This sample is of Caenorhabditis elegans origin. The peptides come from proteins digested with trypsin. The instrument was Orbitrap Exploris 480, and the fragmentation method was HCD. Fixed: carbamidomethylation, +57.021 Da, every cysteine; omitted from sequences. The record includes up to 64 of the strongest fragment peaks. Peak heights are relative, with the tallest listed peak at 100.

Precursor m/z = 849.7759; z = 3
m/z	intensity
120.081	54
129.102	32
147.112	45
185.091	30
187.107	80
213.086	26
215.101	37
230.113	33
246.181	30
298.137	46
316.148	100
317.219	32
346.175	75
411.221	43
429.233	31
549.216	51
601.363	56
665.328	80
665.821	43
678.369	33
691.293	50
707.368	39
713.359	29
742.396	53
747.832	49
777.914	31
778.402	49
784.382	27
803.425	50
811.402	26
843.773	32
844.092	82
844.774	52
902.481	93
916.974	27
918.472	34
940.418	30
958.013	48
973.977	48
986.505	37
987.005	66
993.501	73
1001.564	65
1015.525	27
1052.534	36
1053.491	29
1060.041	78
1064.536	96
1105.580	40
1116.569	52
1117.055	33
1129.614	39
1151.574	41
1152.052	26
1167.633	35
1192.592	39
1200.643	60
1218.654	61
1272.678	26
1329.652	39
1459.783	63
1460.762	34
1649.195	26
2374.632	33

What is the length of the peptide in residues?
It contains 23 residues.

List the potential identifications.
1. DVTIFHAHAILHQANYDVGQAVK (0.99)

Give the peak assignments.
120.081 [immonium F], 129.102 [y1-H2O+], 147.112 [y1+], 187.107 [a2+], 215.101 [b2+], 246.181 [y2+], 298.137 [b3-H2O+], 316.148 [b3+], 317.219 [y3+], 411.221 [b4-H2O+], 429.233 [b4+], 601.363 [y6+], 665.328 [y12++], 678.369 [b12++], 713.359 [b6+], 742.396 [b13++], 777.914 [b14++], 778.402 [y14++], 843.773 [prec-H2O+++], 844.092 [prec-NH3+++], 973.977 [b17++], 986.505 [y18++], 987.005 [y18++ isotope], 993.501 [y9+], 1060.041 [y19++], 1064.536 [y10+], 1105.580 [b10+], 1116.569 [y20++], 1151.574 [b21++], 1192.592 [y11+], 1200.643 [b11-H2O+], 1218.654 [b11+], 1329.652 [y12+]

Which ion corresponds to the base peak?
Identity of m/z 316.148: b3+ - the first 3 residues (DVT), charge 1+.